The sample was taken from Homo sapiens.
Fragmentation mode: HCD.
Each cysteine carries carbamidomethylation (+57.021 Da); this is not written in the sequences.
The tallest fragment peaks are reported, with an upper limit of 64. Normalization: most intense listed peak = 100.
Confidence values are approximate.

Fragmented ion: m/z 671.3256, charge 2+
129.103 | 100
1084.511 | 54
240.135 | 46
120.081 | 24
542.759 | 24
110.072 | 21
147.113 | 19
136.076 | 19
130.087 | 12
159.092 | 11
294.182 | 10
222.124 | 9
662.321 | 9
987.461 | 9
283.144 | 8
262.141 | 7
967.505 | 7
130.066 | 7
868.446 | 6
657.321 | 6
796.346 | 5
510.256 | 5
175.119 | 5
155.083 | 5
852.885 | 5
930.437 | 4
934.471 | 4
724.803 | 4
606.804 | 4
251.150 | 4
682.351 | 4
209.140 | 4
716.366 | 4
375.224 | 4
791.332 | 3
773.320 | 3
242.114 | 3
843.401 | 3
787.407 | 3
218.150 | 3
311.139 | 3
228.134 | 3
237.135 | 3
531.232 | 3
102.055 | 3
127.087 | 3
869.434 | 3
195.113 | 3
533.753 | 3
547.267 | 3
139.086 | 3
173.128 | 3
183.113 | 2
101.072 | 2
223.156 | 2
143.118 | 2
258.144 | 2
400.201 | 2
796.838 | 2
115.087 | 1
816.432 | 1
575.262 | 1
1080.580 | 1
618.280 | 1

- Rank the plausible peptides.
  EKPGSWFSEFK (secure, 99%)

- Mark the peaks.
  129.103 y1-H2O+ | 1084.511 y9+ | 240.135 b2-H2O+ | 120.081 Imm-F | 542.759 y9++ | 147.113 y1+ | 130.087 y1-NH3+ | 159.092 Imm-W | 294.182 y2+ | 662.321 parent-H2O++ | 987.461 y8+ | 657.321 y5+ | 510.256 y4+ | 155.083 int. PG | 930.437 y7+ | 606.804 y10++ | 242.114 int. PGS | 843.401 y6+ | 102.055 a1+ | 127.087 int. PG-CO | 533.753 y9-H2O++ | 258.144 b2+ | 575.262 int. PGSWF

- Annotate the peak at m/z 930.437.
  The m/z 930.437 peak is y7+, meaning the last 7 residues (SWFSEFK), charge 1+.

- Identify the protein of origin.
  Collagen alpha-1(XI) chain (COL11A1, P12107), residues 1666 to 1676.

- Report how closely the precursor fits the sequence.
  The calculated m/z is 671.3273, so the error is -2.6 ppm.